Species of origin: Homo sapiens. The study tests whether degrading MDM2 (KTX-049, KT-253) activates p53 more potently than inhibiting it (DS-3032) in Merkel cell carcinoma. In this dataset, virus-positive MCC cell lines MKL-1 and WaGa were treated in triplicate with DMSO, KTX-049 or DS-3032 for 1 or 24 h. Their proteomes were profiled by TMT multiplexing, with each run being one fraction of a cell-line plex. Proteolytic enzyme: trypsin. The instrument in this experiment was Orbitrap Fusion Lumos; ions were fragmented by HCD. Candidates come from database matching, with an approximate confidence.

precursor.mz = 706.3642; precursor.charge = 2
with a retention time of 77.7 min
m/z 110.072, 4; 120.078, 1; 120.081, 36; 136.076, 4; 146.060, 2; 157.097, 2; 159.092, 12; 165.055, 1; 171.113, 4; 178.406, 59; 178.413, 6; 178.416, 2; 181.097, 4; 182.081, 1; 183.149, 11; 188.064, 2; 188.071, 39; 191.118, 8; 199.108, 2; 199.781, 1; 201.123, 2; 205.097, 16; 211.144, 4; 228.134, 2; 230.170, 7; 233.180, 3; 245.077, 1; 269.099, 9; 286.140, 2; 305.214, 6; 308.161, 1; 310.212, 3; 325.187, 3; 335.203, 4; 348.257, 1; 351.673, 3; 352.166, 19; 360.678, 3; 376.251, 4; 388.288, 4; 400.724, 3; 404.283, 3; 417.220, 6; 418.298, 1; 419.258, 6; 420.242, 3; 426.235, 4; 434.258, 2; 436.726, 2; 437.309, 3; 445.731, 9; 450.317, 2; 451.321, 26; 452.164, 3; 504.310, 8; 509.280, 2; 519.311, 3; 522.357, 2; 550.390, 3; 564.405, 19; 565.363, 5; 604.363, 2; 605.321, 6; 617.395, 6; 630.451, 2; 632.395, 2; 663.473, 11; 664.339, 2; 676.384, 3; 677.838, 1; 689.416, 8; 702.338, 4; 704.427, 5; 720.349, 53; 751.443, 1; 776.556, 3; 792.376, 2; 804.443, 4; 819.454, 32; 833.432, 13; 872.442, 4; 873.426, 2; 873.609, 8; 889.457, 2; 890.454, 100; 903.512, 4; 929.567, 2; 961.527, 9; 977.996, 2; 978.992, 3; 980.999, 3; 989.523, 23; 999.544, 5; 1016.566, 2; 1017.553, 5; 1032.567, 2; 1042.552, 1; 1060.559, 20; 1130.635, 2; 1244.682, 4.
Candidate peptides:
#1 [+304.2071]-NGEDLGVAFW (confidence 0.99)
PTMs: a TMTpro tag on the N-terminus
Elemental formula: C59[13C]7H95N13[15N]2O19
Precursor error: +2.4 ppm
Backbone bonds with an ion: 8 of 9
Organism: Homo sapiens
Precursor neutral mass: 1410.714 Da
Peptide ends: one end was not made by the enzyme
Residues the ladder does not order: G2-E3
Ions assigned: 120.081 is F immonium | 157.097 is int(GV) | 159.092 is W immonium | 171.113 is int(LG) | 205.097 is y1 | 228.134 is int(GVA) | 245.077 is int(ED) | 286.140 is int(DLG) | 305.214 is tag ion | 352.166 is y2 | 419.258 is b1 | 605.321 is b3 | 702.338 is b4-H2O | 720.349 is b4 | 833.432 is b5 | 872.442 is b6-H2O | 873.426 is b6-NH3 | 890.454 is b6 | 961.527 is a7 | 989.523 is b7 | 1032.567 is a8 | 1042.552 is b8-H2O | 1060.559 is b8